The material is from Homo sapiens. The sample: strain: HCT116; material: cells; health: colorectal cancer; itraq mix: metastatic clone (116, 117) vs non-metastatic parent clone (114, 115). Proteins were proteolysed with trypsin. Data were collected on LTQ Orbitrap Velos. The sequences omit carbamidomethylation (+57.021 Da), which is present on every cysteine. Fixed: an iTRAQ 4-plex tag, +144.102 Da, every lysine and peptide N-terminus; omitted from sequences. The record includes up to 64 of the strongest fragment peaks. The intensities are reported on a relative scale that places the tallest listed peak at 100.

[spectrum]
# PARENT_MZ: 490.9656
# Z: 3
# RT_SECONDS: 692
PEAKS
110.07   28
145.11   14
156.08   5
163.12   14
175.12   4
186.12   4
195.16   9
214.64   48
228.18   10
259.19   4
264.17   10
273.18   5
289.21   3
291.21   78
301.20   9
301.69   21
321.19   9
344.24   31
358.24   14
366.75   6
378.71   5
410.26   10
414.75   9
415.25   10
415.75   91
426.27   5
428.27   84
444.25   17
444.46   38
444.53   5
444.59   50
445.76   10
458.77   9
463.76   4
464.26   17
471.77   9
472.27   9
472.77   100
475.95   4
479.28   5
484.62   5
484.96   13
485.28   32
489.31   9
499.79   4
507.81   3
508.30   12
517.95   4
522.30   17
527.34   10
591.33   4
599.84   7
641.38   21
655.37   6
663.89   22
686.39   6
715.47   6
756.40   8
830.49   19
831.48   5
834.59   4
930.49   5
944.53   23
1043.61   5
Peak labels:
ion	m/z
y1	291.21
y2	428.27
y2++	214.64
y3	527.34
y3++	264.17
y4	641.38
y4++	321.19
y5++	378.71
y7++	463.76
b2++	273.18
b3++	301.69
b4	715.47
b4++	358.24
b5	830.49
b5++	415.75
b6	944.53
b6++	472.77
b7	1043.61
b7++	522.30
y2-H2O	410.26
b6-NH3++	464.26
precursor-H2O+++	484.96
precursor-NH3+++	485.28
immonium H	110.07
Top candidate: KQGLDNVHK [99%]
Calculated mass: 1469.8680 Da
Error: +4.7 ppm
Intensity explained: 63%
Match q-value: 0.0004
Source protein: Kinesin light chain 1 (KLC1, Q07866)
Organism: Homo sapiens
Observed mass: 1469.875 Da
Order not fixed by the main ion series: K1-Q2